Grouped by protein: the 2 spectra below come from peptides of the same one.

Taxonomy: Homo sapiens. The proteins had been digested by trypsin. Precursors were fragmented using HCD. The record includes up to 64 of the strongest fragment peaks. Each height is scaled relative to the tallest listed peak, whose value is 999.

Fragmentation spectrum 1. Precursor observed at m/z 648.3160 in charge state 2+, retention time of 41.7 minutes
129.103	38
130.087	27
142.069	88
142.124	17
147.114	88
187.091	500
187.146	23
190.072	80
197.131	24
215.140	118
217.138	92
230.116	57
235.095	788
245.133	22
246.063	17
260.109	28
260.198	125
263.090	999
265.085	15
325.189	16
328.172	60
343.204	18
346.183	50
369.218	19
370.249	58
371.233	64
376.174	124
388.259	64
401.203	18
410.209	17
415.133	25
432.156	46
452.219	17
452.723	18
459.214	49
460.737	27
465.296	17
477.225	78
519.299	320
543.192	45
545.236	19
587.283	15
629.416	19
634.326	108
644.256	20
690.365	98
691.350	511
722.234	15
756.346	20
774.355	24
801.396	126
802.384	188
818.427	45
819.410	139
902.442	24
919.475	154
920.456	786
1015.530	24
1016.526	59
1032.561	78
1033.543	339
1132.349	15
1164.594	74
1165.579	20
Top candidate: MMITQGN[+0.9840]MQLK
Chance of being right: 99%
Labelled peaks:
* 129.103 = y1-H2O
* 130.087 = y1-NH3
* 147.114 = y1
* 187.146 = IT-CO internal
* 197.131 = IT-H2O internal
* 215.140 = IT internal
* 217.138 = MI-CO internal
* 230.116 = TQ internal
* 235.095 = a2
* 245.133 = MI internal
* 260.109 = MQ internal
* 260.198 = y2
* 263.090 = b2
* 346.183 = y6++
* 370.249 = y3-H2O
* 371.233 = y3-NH3
* 376.174 = b3
* 388.259 = y3
* 410.209 = y7++
* 432.156 = QGN[+0.9840]M internal
* 452.219 = y8-NH3++
* 452.723 = y8-NH3++ 13C
* 459.214 = b4-H2O
* 460.737 = y8++
* 477.225 = b4
* 519.299 = y4
* 634.326 = y5
* 691.350 = y6
* 802.384 = y7-NH3
* 819.410 = y7
* 902.442 = y8-H2O
* 920.456 = y8
* 1015.530 = y9-H2O
* 1016.526 = y9-NH3
* 1033.543 = y9
* 1164.594 = y10

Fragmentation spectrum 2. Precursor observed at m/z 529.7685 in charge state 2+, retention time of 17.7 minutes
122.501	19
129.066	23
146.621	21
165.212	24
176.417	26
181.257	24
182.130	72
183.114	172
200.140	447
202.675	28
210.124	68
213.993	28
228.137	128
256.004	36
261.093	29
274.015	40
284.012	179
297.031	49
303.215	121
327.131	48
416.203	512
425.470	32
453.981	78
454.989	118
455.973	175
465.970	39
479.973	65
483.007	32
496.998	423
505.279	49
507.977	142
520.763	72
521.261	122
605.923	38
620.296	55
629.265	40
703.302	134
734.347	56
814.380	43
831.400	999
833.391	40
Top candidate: QVPNDSDRK
Chance of being right: 99%
Labelled peaks:
* 200.140 = a2
* 210.124 = b2-H2O
* 228.137 = b2
* 303.215 = y2
* 327.131 = PND internal
* 416.203 = y7++
* 505.279 = y4
* 520.763 = p-H2O++
* 521.261 = p-NH3++
* 620.296 = y5
* 734.347 = y6
* 814.380 = y7-NH3
* 831.400 = y7

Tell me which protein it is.
LYR motif-containing protein 2 (LYRM2, Q9NU23).

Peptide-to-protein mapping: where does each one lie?
QVPNDSDRK (35-43), MMITQGNMQLK (67-77).

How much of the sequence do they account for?
20 of 88 residues; coverage 23%.